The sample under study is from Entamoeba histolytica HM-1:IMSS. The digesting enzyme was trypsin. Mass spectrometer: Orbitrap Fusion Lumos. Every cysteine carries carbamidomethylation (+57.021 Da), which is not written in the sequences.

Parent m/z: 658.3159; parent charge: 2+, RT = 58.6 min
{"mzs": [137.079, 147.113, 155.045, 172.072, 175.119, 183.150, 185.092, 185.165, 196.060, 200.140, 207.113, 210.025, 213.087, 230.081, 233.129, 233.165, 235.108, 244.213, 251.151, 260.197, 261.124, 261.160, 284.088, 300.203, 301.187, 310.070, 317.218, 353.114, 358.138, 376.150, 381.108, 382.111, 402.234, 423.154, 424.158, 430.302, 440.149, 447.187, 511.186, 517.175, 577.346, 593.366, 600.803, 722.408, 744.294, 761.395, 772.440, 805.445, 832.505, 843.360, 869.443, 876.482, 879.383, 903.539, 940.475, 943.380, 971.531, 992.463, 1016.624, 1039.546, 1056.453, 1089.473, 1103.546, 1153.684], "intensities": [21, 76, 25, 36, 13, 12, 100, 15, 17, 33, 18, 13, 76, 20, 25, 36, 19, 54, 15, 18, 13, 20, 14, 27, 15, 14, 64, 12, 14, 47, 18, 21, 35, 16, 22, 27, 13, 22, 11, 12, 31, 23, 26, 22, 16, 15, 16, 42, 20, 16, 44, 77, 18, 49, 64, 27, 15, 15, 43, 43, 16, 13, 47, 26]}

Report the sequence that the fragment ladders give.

Precursor at m/z 658.3159 and 2+, hence neutral mass 1314.617 Da.

y ladder (C-terminus first), start = water + proton (19.018):
y1 147.113: +128.095 = K
y2 260.197: +113.084 = L/I
y3 317.218: +57.021 = G
y4 430.302: +113.084 = L/I
y5 593.366: +163.064 = Y
y6 722.408: +129.042 = E
y7 869.443: +147.035 = M(+15.99)
y8 940.475: +71.032 = A
y9 1103.546: +163.071 = Y
Taking the last y ion from MH+ leaves 212.08 = a mass that would fit D + P

b series | from N-terminus | start H+ (1.007):
b2 213.087: +212.080 = a mass that would fit D + P
b3 376.150: +163.063 = Y
b4 447.187: +71.037 = A

These singly charged ions give only part of the sequence: [212.080]YAM[Oxidation]EYLGLK. L stands for leucine or isoleucine, which have the same mass.

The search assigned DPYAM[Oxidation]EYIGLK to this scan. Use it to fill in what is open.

The gap of 212.080 is DP, calculated 212.080.
Its calculated mass is 1314.617 Da, and the precursor gives 1314.617.

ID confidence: secure, 99%
Peak annotations: 147.113: y1; 260.197: y2; 317.218: y3; 430.302: y4; 593.366: y5; 722.408: y6; 869.443: y7; 940.475: y8; 1103.546: y9; 600.803: y10++; 213.087: b2; 376.150: b3; 447.187: b4; 805.445: y7-CH4SO; 876.482: y8-CH4SO; 1039.546: y9-CH4SO; 358.138: b3-H2O; 185.092: a2; 440.149: int. M[Oxidation]EY; 511.186: int. YAM[Oxidation]E
Probably co-isolated: GNEEYNIHLASVRPVFK, charge 3, m/z 658.35; its peaks: 172.072: b2; 832.505: y7; 903.539: y8; 1016.624: y9; 1153.684: y10